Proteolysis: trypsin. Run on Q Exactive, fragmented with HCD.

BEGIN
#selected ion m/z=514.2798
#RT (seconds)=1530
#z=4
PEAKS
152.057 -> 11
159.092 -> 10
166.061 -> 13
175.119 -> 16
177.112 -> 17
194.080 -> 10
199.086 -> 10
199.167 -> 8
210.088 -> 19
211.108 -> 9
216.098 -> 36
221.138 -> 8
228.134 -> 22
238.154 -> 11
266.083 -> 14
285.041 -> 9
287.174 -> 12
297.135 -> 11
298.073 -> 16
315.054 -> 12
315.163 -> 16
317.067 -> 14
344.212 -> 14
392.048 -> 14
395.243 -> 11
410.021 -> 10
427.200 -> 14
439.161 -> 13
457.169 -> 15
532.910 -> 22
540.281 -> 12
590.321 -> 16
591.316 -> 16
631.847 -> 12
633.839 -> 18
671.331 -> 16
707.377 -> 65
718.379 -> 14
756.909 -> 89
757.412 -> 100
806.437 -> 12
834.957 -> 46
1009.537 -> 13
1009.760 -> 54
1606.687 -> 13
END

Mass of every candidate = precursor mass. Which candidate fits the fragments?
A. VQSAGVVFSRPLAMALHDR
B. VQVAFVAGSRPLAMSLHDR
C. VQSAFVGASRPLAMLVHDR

A; VQSAGVVFSRPLAMALHDR. b and y ions matched to peaks: 11 for A, 4 for B and 5 for C.

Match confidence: near certain, 98%
Assignments:
- 757.412: y13^2+i
- 756.909: y13^2
- 707.377: y12^2
- 834.957: y15^2
- 216.098: internal SAG
- 228.134: b2
- 633.839: y11^2
- 175.119: y1
- 590.321: y10^2
- 315.163: b3
- 427.200: y3
- 287.174: a3
- 806.437: y14^2
- 540.281: y4
- 211.108: b2-NH3